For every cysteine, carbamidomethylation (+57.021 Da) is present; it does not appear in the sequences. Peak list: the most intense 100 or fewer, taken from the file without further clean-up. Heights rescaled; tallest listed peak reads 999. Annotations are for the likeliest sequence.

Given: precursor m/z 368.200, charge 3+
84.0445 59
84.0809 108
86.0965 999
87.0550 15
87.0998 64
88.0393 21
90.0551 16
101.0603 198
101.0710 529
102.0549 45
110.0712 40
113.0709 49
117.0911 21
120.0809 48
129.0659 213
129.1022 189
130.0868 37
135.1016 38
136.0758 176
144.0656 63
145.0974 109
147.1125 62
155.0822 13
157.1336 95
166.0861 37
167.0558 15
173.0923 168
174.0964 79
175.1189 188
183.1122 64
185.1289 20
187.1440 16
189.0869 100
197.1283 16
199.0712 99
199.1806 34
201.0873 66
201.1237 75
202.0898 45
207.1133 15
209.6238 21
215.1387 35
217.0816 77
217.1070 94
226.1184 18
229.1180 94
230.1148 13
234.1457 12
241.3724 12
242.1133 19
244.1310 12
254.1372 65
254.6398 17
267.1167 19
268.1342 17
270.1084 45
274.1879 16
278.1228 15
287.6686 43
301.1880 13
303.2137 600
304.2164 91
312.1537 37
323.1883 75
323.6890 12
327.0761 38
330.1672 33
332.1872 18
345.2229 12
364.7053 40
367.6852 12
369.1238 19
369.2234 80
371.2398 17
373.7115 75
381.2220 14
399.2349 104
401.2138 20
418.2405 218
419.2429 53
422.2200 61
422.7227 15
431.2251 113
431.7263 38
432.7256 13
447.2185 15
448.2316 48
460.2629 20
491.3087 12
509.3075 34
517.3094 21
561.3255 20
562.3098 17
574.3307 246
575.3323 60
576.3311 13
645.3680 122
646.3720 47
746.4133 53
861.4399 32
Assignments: 175.1189 -> y1 +R | 303.2137 -> y2 +K | 418.2405 -> y3 +N[Deamidated] | 209.6238 -> y3²⁺ | 517.3094 -> y4 +V | 574.3307 -> y5 +G | 287.6686 -> y5²⁺ | 645.3680 -> y6 +A | 323.1883 -> y6²⁺ | 746.4133 -> y7 +T | 373.7115 -> y7²⁺ | 861.4399 -> y8 +D | 431.2251 -> y8²⁺ | 129.0659 -> b2 +GA | 401.2138 -> y3-NH3 | 364.7053 -> y7-H2O²⁺ | 422.2200 -> y8-H2O²⁺ | 101.0710 -> a2 | 145.0974 -> int(TA-CO) | 155.0822 -> int(TA-H2O) | 157.1336 -> int(AL-CO) | 173.0923 -> int(TA) | 185.1289 -> int(AL) | 189.0869 -> int(DT-CO) | 199.0712 -> int(DT-H2O) | 201.1237 -> int(LD-CO) | 217.0816 -> int(DT) | 229.1180 -> int(LD) | 230.1148 -> int(TAG) | 244.1310 -> int(N[Deamidated]K) | 312.1537 -> int(LDT-H2O) | 330.1672 -> int(LDT) | 84.0809 -> Imm-K-NH3 | 86.0965 -> Imm-L/I | 88.0393 -> Imm-D | 87.0998 -> Imm-L/I isotope | 304.2164 -> y2 isotope | 323.6890 -> y6²⁺ isotope | 419.2429 -> y3 isotope | 422.7227 -> y8-H2O²⁺ isotope | 431.7263 -> y8²⁺ isotope | 575.3323 -> y5 isotope | 576.3311 -> y5 2nd isotope | 646.3720 -> y6 isotope
Possible identities:
1. GALDTAGVN[Deamidated]KR (prob. 0.99)
Mods: deamidation on N9 | Calculated monoisotopic mass: 1101.5778 Da | Explained intensity: 69% | Bond coverage: 9 of 10 | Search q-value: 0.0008 | From protein: Small ribosomal subunit protein uS12 (rpsL, P0A0X4) | Species: Helicobacter pylori | Precursor neutral mass: 1101.578 Da

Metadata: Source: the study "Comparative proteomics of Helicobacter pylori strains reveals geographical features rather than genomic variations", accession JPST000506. The sample: organism: Helicobacter pylori. Peptides were produced with trypsin as the protease.